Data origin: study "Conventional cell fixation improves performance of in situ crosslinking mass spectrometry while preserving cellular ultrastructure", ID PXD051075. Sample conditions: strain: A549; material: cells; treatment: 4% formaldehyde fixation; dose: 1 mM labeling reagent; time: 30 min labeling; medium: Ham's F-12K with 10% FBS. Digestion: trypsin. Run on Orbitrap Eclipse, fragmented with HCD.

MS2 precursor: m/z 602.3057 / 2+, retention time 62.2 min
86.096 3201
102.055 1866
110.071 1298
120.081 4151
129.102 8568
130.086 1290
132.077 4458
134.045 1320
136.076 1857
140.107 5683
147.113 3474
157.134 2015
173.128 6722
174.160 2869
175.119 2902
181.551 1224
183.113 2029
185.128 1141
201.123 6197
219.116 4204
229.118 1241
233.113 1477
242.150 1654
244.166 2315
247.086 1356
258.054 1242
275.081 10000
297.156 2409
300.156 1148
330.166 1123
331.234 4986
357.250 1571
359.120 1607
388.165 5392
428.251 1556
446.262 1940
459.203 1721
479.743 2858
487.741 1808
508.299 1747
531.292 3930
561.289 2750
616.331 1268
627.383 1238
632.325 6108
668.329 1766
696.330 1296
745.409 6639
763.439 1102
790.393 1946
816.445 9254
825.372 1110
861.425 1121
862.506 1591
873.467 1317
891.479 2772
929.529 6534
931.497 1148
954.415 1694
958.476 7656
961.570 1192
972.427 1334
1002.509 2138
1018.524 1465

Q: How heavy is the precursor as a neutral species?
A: The neutral mass is 1202.597 Da, from (m/z − 1.00728) × 2.

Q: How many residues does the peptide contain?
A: Length: 10 residues.

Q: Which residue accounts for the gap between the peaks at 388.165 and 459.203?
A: The gap comes to 71.038. The residue that fits is alanine (A), residue mass 71.037.

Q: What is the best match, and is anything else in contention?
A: NC[Carbamidomethyl]LALADDK[Propionyl]K
Match probability: 90%

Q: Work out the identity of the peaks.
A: 86.096: immonium L/I, 129.102: y1-H2O, 130.086: y1-NH3, 147.113: y1, 247.086: a2, 258.054: b2-NH3, 275.081: b2, 300.156: internal-LAD, 331.234: y2, 388.165: b3, 428.251: y3-H2O, 446.262: y3, 459.203: b4, 561.289: y4, 632.325: y5, 745.409: y6, 816.445: y7, 929.529: y8

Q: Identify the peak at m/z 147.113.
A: Peak at m/z 147.113, assigned y1: the last residue (K), charge 1+.

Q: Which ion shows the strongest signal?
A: For m/z 275.081, the assignment is b2: the first 2 residues (NC), charge 1+.